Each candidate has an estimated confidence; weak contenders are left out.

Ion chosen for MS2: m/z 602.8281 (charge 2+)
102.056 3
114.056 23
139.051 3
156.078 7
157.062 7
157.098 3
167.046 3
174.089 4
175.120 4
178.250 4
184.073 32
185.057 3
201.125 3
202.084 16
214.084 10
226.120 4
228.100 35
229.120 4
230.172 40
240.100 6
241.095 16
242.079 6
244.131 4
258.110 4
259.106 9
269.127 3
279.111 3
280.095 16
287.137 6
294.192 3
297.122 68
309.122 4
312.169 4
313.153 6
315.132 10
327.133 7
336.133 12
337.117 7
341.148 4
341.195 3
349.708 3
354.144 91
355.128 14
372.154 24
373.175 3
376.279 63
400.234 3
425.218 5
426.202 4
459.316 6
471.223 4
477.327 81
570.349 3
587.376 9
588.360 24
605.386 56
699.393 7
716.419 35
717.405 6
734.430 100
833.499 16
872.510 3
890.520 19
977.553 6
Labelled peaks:
y1 376.279
y2 477.327
y3 605.386
y4 734.430
y5 833.499
y6 890.520
y7 977.553
b1 114.056
b2 228.100
b3 315.132
b4 372.154
b5 471.223
y2-H2O 459.316
y3-H2O 587.376
y3-NH3 588.360
y4-H2O 716.419
y4-NH3 717.405
y6-H2O 872.510
b3-H2O 297.122
b4-H2O 354.144
b4-NH3 355.128
a3 287.137
internal-GV 157.098
internal-NS-CO 174.089
internal-NS-H2O 184.073
internal-VE-CO 201.125
internal-NS 202.084
internal-SGV-H2O 226.120
internal-VE 229.120
internal-EQ-H2O 240.100
internal-NSG-H2O 241.095
internal-SGV 244.131
internal-EQ 258.110
internal-NSG 259.106
internal-SGVE 373.175
immonium E 102.056
intact tag 230.172
Putative peptide: (ac)-ANSGVEQTK(tmt) (99%)
Mods: acetylation on the N-terminus and a TMT 6/10/11-plex tag on K9
Elemental formula: C47[13C]4H86N13[15N]O19
Calculated mass: 1203.6298 Da
Error: +9.8 ppm
Intensity explained: 86%
Bonds covered: 8 of 8
Protein's organism: Desulfitobacterium hafniense
Order taken from the database: none

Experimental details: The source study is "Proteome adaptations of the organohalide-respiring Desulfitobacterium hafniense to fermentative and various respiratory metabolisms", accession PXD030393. Taxon: Desulfitobacterium hafniense DCB-2. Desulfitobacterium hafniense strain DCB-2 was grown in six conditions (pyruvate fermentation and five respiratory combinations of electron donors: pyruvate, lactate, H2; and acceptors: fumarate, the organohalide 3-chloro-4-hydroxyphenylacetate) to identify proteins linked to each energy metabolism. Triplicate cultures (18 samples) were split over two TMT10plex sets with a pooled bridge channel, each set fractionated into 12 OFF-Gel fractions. Conditions of this sample: strain: DCB-2; material: cells; extract: OFF-Gel peptide fraction; fraction: 01. Protein cleavage by trypsin. Mass spectrometer Orbitrap Fusion Lumos, fragmentation HCD.